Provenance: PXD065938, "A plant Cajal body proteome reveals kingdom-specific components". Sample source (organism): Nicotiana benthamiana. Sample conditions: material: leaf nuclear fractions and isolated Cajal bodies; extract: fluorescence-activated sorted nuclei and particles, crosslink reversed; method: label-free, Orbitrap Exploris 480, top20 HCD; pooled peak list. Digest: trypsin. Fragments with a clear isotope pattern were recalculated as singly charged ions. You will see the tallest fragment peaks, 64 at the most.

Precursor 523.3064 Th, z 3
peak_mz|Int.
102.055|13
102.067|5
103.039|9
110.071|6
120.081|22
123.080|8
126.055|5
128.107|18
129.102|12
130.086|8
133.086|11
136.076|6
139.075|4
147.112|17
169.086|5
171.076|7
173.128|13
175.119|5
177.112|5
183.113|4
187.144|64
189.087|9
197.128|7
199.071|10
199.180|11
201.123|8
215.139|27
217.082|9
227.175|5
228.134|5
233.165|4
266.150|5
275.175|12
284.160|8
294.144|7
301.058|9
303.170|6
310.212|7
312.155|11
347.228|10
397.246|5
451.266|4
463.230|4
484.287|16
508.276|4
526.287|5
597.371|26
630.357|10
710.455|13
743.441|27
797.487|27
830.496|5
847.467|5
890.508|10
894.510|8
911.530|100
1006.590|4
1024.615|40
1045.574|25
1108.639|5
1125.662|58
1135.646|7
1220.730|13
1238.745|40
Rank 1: ESILTINSILHSIK (high)
Modifications: none
Calculated monoisotopic mass: 1566.8981 Da
Precursor error: -0.5 ppm
Cleavages seen: 11 of 13
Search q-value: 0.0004
Order not shown by the fragments: E1-S2, S12-I13
Explained peaks: a(1) at 102.06, immonium H at 110.07, y(1)-H2O at 129.10, y(1)-NH3 at 130.09, y(1) at 147.11, internal-SI-CO at 173.13, internal-SI-H2O at 183.11, internal-LT-CO at 187.14, a(2) at 189.09, internal-LT-H2O at 197.13, b(2)-H2O at 199.07, internal-IL-CO at 199.18, internal-SI at 201.12, internal-LT at 215.14, b(2) at 217.08, internal-IL at 227.18, internal-IN at 228.13, b(3)-H2O at 312.16, y(3) at 347.23, internal-SILH at 451.27, y(4) at 484.29, b(5)-H2O at 526.29, y(5) at 597.37, y(6) at 710.46, y(7) at 797.49, y(8)-NH3 at 894.51, y(8) at 911.53, y(9) at 1024.62, y(10)-NH3 at 1108.64, y(10) at 1125.66, y(11)-H2O at 1220.73, y(11) at 1238.75